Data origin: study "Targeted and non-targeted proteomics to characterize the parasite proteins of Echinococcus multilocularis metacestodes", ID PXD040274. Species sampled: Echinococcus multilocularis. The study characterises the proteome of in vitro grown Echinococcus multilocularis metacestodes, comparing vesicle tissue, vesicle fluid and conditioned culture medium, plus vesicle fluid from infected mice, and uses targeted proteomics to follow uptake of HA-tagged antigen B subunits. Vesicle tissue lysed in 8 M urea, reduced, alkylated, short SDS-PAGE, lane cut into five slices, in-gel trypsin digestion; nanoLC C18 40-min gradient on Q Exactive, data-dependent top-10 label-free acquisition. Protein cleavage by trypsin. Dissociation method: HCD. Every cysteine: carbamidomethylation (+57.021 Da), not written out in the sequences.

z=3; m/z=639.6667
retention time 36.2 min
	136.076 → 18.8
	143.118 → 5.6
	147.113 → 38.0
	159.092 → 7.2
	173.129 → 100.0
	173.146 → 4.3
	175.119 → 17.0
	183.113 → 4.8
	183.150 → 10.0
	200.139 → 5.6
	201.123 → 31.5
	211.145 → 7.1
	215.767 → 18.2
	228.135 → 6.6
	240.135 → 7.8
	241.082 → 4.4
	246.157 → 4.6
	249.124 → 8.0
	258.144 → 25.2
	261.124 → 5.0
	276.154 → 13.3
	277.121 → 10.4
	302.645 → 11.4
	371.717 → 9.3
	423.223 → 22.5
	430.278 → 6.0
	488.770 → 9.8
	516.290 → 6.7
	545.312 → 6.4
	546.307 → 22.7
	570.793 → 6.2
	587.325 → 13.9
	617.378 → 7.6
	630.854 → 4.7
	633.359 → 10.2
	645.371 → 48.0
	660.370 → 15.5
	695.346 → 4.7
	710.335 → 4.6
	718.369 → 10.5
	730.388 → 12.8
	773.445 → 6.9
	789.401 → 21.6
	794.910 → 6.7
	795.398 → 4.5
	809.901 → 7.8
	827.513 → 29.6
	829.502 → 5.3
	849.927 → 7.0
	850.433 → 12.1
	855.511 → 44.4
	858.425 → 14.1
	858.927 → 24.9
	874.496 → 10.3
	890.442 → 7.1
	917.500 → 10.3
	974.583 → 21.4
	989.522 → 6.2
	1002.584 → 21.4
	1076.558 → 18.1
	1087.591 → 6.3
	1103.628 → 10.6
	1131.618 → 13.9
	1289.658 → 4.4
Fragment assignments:
mz,ion
173.13,a2
201.12,b2
258.14,internal-GLS
858.93,y17²⁺
789.40,y8
175.12,y1
587.33,y6
730.39,y15²⁺
850.43,y17-NH3²⁺
718.37,y7
917.50,y9
240.14,internal-GLS-H2O
849.93,y17-H2O²⁺
794.91,y16²⁺
516.29,y5
1087.59,y11
183.11,b2-H2O
246.16,y2
1289.66,y13
Possible identities:
1) SIQEGLSDGLKAMAAAQAR (near certain)
Formula: C79H137N25O28S | Calculated monoisotopic mass: 1915.9786 Da | Precursor mass error: -0.2 ppm | Explained intensity: 36% | Bond coverage: 12 of 18 | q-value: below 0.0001 | From protein: Endophilin B2 (EmuJ_000060900, A0A087VXH4) | Residues: 217-235 | Taxon: Echinococcus multilocularis | Precursor neutral mass: 1915.978 Da